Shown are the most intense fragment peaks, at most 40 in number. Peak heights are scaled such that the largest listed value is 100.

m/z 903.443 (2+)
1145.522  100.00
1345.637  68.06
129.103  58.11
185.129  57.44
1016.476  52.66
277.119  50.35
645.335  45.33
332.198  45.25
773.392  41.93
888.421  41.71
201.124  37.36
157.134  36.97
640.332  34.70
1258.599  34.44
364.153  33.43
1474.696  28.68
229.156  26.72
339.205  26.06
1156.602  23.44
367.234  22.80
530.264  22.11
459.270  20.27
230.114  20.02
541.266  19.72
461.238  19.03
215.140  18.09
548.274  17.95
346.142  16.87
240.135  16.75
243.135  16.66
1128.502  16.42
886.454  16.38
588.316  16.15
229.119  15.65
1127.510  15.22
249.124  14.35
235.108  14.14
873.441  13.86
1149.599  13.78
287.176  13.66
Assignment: ALFESIEQDQGERGNL
Estimated confidence: 99%
PTMs: none; Calculated monoisotopic mass: 1804.8592 Da; Explained intensity: 73%; Bonds covered: 11 of 15; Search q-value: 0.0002; Taxon: Nematostella vectensis; Precursor neutral mass: 1804.871 Da; Residues whose order the peaks leave open: A1-L2, R13-L16
What each peak is: y4 459.27 | y5 588.32 | y6 645.34 | y7 773.39 | y8 888.42 | y9 1016.48 | y10 1145.52 | y11 1258.60 | y12 1345.64 | y13 1474.70 | b2 185.13 | b3 332.20 | b4 461.24 | b5 548.27 | y2-NH3 229.12 | y10-H2O 1127.51 | y10-NH3 1128.50 | b5-H2O 530.26 | a2 157.13 | internal SI 201.12 | internal IE-CO 215.14 | internal IE 243.14 | internal FE-CO 249.12 | internal FE 277.12 | internal FES-H2O 346.14 | internal FES 364.15

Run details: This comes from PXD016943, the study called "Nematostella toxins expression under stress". Sample from Nematostella vectensis. Conditions of this sample: material: whole polyps (3 females pooled); strain: North Carolina population; treatment: control (20 °C, normal conditions). The protease here was trypsin. Instrument = Q Exactive; fragmentation = HCD.